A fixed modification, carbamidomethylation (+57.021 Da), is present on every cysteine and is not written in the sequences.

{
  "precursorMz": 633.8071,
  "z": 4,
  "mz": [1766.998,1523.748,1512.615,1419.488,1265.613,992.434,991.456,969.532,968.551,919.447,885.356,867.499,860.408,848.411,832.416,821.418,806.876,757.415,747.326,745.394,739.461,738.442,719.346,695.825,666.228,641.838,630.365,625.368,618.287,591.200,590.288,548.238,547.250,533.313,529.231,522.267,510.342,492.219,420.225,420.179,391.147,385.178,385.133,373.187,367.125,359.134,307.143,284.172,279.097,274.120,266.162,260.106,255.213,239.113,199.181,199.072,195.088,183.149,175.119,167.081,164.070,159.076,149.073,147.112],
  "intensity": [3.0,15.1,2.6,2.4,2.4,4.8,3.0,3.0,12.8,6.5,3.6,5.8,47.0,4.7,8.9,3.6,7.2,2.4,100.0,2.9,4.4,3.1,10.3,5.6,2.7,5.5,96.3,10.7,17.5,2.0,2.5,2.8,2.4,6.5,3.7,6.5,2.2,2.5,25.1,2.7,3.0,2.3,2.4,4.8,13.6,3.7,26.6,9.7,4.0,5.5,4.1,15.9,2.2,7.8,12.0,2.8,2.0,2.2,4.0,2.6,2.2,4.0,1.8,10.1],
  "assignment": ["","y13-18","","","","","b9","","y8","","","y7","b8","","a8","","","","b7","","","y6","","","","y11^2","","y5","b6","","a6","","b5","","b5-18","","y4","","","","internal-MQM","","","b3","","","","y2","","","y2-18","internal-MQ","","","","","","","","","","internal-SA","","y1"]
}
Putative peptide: RTDSSAELMQMADQTEIDLLHK 99%
Precursor mass error: -0.1 ppm
Share of listed intensity explained: 48%
Cleavages seen: 14 of 21
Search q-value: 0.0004
Source protein: CTP synthase (ctps-1, A0A8S4QD99)
Position in protein: 547-568
Order not shown by the fragments: R1-D3, Q10-M11, A12-Q14

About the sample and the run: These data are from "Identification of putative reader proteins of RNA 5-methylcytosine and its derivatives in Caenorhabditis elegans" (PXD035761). The sample was obtained from Caenorhabditis elegans. Sample conditions: material: whole worm lysate, RNA bait pulldown; time: gravid adult; medium: NGM plates with E. coli HB101. Digest: trypsin. These spectra were measured on Q Exactive. Peaks come from MaxQuant's processed lists, in which most multiply charged fragments are given as 1+.